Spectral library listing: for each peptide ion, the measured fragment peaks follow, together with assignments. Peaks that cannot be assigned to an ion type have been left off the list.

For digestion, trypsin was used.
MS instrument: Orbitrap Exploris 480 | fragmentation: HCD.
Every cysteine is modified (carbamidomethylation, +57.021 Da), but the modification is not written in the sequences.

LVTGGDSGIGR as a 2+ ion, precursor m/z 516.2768
112.086 | 7 Imm-R-NH3
158.092 | 18 y1-NH3
175.119 | 100 y1
185.165 | 35 a2
213.159 | 15 b2
489.276 | 22 y5
507.769 | 10 parent-NH3++
661.326 | 8 y7
718.347 | 14 y8
819.392 | 46 y9
ID confidence: 99%

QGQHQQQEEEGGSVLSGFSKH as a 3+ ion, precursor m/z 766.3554
110.071 | 28 Imm-H
156.076 | 95 y1
216.134 | 37 internal SK
241.082 | 19 internal EE-H2O
259.092 | 21 internal EE
284.171 | 11 y2
371.203 | 23 y3
388.208 | 14 y7++
409.681 | 13 b7-NH3++
451.203 | 13 b4
473.709 | 16 b8-H2O++
474.200 | 21 b8-NH3++
482.715 | 21 b8++
538.229 | 21 b9-H2O++
538.279 | 12 y11++
538.727 | 26 b9-NH3++
547.235 | 24 b9++
562.235 | 18 b5-NH3
575.292 | 38 y5
579.263 | 18 b5
602.749 | 17 b10-H2O++
611.758 | 23 b10++
631.263 | 10 b11-H2O++
640.267 | 13 b11++
659.774 | 12 b12-H2O++
662.325 | 96 y6
668.779 | 14 b12++
690.294 | 37 b6-NH3
703.289 | 44 b13-H2O++
707.319 | 17 b6
712.297 | 12 b13++
752.823 | 13 b14-H2O++
760.353 | 22 parent-H2O+++
760.683 | 36 parent-NH3+++
775.409 | 100 y7
818.354 | 39 b7-NH3
835.381 | 18 b7
874.477 | 25 y8
947.396 | 28 b8-NH3
961.511 | 18 y9
964.423 | 14 b8
1018.532 | 24 y10
1075.555 | 63 y11
1076.434 | 24 b9-NH3
1093.464 | 12 b9
1204.601 | 30 y12
1205.477 | 12 b10-NH3
1333.640 | 13 y13
ID confidence: 99%

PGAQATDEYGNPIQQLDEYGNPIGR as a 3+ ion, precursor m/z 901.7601
136.075 | 25 Imm-Y
232.140 | 28 y2
257.124 | 14 internal GAQ
339.202 | 24 internal PIQ
354.176 | 16 b4
357.176 | 25 internal QLD
442.276 | 54 y4
467.260 | 14 internal PIQQ
613.342 | 53 y6
631.306 | 15 y11++
641.288 | 20 b7
770.329 | 26 b8
776.402 | 34 y7
905.448 | 34 y8
933.392 | 22 b9
1020.472 | 94 y9
1087.436 | 23 b11-NH3
1104.457 | 100 b11
1133.557 | 42 y10
1261.615 | 36 y11
1314.599 | 18 b13
1372.649 | 25 y12-NH3
1389.672 | 51 y12
ID confidence: 99%